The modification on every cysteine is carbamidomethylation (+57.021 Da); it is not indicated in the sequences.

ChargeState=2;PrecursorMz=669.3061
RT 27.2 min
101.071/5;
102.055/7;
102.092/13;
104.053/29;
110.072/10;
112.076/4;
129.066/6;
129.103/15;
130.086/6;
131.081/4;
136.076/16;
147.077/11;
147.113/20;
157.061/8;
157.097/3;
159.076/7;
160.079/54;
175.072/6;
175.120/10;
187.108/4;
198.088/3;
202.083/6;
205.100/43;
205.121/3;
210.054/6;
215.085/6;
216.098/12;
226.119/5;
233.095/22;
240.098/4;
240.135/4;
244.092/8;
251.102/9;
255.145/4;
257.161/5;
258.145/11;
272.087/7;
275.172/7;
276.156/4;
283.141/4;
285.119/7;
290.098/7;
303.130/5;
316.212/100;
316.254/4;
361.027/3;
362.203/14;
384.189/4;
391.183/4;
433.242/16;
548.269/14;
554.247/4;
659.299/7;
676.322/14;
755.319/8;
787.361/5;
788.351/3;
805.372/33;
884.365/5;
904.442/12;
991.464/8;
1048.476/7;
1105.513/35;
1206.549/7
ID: MTGGSVEQDASQK - 0.99
Calculated mass: 1336.5929 Da | Share of listed intensity explained: 54% | Bond coverage: 12 of 12 | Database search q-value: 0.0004 | Protein match: Cystatin cpi-2 (cpi-2, G5ECM9) | Position in protein: 22-34 | Protein's organism: Caenorhabditis elegans | Termini: one end was not made by the enzyme | Residues the ladder does not order: none
Fragment annotation: 205.10 a(2), 1105.51 y(11), 805.37 y(7), 104.05 immonium M, 233.10 b(2), 147.11 y(1), 433.24 y(4), 129.10 y(1)-H2O, 676.32 y(6), 548.27 y(5), 362.20 y(3), 216.10 SQ internal, 904.44 y(8), 258.15 y(2)-NH3, 244.09 QD internal, 991.46 y(9), 1048.48 y(10), 159.08 TG internal, 102.06 immonium E, 659.30 y(6)-NH3, 275.17 y(2), 1206.55 y(12), 202.08 GGS internal, 130.09 y(1)-NH3, 215.09 b(2)-H2O, 787.36 y(7)-H2O, 257.16 y(2)-H2O, 303.13 TGGS internal, 101.07 immonium Q, 187.11 SV internal, 131.08 TG-CO internal, 198.09 SQ-H2O internal, 788.35 y(7)-NH3

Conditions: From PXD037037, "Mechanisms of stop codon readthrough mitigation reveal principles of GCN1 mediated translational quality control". The study's record names Caenorhabditis elegans and Homo sapiens. The proteins had been digested by trypsin. MS2 spectra: HCD, acquired on Q Exactive HF.